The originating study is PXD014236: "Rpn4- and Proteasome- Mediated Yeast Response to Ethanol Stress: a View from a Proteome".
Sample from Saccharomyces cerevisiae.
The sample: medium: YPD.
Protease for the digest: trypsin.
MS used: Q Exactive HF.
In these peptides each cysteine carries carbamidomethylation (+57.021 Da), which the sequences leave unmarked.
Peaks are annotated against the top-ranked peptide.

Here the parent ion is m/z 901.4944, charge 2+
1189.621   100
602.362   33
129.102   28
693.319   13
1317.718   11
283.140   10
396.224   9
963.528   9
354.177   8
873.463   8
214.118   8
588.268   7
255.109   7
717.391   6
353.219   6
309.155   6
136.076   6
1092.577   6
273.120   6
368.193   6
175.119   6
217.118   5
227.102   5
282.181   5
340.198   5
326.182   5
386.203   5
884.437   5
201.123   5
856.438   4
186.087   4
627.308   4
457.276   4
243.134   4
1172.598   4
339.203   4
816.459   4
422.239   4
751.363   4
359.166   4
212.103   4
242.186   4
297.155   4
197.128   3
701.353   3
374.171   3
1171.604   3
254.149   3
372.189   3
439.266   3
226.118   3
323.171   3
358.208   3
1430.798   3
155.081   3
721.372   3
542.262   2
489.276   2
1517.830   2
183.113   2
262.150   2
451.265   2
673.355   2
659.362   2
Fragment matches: 175.119 (y1 +R) | 262.150 (y2 +S) | 489.276 (y4 +IN) | 602.362 (y5 +I) | 717.391 (y6 +D) | 816.459 (y7 +V) | 963.528 (y8 +F) | 1092.577 (y9 +E) | 1189.621 (y10 +P) | 1317.718 (y11 +K) | 659.362 (y11++) | 1430.798 (y12 +L) | 1517.830 (y13 +S) | 214.118 (b3 +VGG) | 372.189 (b5 +AS) | 359.166 (y3-NH3) | 1171.604 (y10-H2O) | 1172.598 (y10-NH3) | 354.177 (b5-H2O) | 129.102 (a2) | 183.113 (int SL-H2O) | 186.087 (int GGA) | 201.123 (int SL) | 227.102 (int PE) | 242.186 (int LK) | 273.120 (int GGAS) | 374.171 (int PEF) | 588.268 (int PEFVD) | 701.353 (int PEFVDI)
Proposed peptide: VGGASLKPEFVDIINSR
Chance of being right: 0.99
Alternative assignments: none in contention
Molecular formula: C80H132N22O25
Theoretical neutral mass: 1800.9734 Da
Mass error: +0.5 ppm
Bonds covered: 13 of 16
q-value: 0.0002
Neutral mass: 1800.974 Da
Specificity: one end was not made by the enzyme
Order taken from the database: V1-G3, I14-N15